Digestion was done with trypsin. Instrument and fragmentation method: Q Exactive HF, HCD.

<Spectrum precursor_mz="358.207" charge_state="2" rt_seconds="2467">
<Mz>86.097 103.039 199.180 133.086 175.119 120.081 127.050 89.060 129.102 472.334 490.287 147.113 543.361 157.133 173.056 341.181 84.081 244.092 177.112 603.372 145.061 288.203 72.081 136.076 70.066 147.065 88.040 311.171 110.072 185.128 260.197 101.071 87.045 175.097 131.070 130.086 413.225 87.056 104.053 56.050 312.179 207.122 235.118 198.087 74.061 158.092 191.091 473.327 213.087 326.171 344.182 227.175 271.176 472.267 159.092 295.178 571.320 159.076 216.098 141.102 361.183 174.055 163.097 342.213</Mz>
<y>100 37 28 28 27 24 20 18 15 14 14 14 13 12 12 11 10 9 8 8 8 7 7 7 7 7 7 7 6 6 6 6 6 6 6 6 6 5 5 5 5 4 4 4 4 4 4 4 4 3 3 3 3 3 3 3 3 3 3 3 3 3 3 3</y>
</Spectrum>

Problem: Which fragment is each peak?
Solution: {"y1": 175.119, "y2": 288.203, "y5": 543.361, "b2": 173.056, "b3": 244.092, "y1-NH3": 158.092, "y2-NH3": 271.176, "y3-NH3": 342.213, "a2": 145.061, "a3": 216.098, "imm. L/I": 86.097, "imm. D": 88.040}

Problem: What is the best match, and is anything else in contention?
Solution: GDALALR
Reliability: 90%
Not ruled out: none in contention

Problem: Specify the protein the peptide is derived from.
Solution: Glucokinase (glcK, D8DZL8), residues 238 to 244.

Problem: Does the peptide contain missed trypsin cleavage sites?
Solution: No, none.

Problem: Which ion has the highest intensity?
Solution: The peak at m/z 86.097 is the ion imm. L/I, which here means the immonium ion of leucine or isoleucine.

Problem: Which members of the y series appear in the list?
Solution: y1, y2 and y5.